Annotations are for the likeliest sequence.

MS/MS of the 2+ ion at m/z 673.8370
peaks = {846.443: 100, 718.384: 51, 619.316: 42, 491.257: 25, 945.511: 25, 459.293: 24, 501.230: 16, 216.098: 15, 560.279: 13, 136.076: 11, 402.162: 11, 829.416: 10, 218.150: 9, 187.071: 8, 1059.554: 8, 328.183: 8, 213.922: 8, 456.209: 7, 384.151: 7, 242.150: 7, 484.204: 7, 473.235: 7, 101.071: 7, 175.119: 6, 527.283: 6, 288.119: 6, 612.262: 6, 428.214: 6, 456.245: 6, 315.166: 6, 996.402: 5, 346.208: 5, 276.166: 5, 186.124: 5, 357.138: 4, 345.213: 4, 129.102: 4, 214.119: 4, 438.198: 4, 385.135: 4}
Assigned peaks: 175.119 y1; 276.166 y2; 491.257 y4; 619.316 y5; 718.384 y6; 846.443 y7; 945.511 y8; 1059.554 y9; 187.071 b2; 288.119 b3; 402.162 b4; 501.230 b5; 829.416 y7-NH3; 384.151 b4-H2O; 385.135 b4-NH3; 484.204 b5-NH3; 612.262 b6-NH3; 473.235 a5; 186.124 internal NV-CO; 214.119 internal NV; 216.098 internal TN; 315.166 internal TNV; 101.071 immonium Q
Possible peptides:
1. ADTNVQVQSQTR	secure
PTMs: none
Chemical formula: C53H91N19O22
Calculated mass: 1345.6586 Da
Precursor error: +0.6 ppm
Matched intensity: 74%
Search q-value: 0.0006
Order taken from the database: A1-D2, S9-Q10

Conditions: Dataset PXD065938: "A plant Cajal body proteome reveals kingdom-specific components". The specimen is from Nicotiana benthamiana. Experimental condition: material: leaf; extract: streptavidin-enriched biotinylated proteins; treatment: biotin labelling; method: Q Exactive HF, top7; pooled peak list. Digested with trypsin. Peaks come from MaxQuant's processed lists, in which most multiply charged fragments are given as 1+.